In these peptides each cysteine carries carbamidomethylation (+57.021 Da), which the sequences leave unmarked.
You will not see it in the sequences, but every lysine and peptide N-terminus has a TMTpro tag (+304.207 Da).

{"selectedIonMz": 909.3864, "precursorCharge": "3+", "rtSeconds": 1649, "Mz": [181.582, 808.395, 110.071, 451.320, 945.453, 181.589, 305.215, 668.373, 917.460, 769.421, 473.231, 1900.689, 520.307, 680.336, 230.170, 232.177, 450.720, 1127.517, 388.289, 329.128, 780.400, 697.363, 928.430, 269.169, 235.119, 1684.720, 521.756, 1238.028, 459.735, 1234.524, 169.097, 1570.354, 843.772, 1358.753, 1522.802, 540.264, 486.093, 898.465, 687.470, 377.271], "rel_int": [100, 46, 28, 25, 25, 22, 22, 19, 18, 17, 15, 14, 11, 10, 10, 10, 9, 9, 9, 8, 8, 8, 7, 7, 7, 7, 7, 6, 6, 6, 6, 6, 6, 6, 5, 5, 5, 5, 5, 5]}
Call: TNCQHPACNNS(ph)CETGCK, 0.99
Modifications: phosphorylation on S11
Elemental formula: C91[13C]14H171N30[15N]4O40PS4
Calculated mass: 2725.1363 Da
Backbone bonds with an ion: 9 of 16
Organism: Plasmodium falciparum
Fragment annotation: 808.395 b4+, 110.071 imm. H, 451.320 y1+, 945.453 b5+, 305.215 cleaved tag, 668.373 y3+, 917.460 a5+, 769.421 y4+, 473.231 b5++, 520.307 b2+, 680.336 b3+, 1127.517 y7-H3PO4+, 329.128 internal PAC, 780.400 a4+, 928.430 b5-NH3+, 235.119 internal HP, 521.756 b6++, 169.097 internal PA, 898.465 y5+

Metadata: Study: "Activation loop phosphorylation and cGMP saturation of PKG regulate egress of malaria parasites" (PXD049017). The material is from Plasmodium falciparum 3D7. Protease: trypsin. The mass spectrometer used was Orbitrap Eclipse, with HCD as the fragmentation method.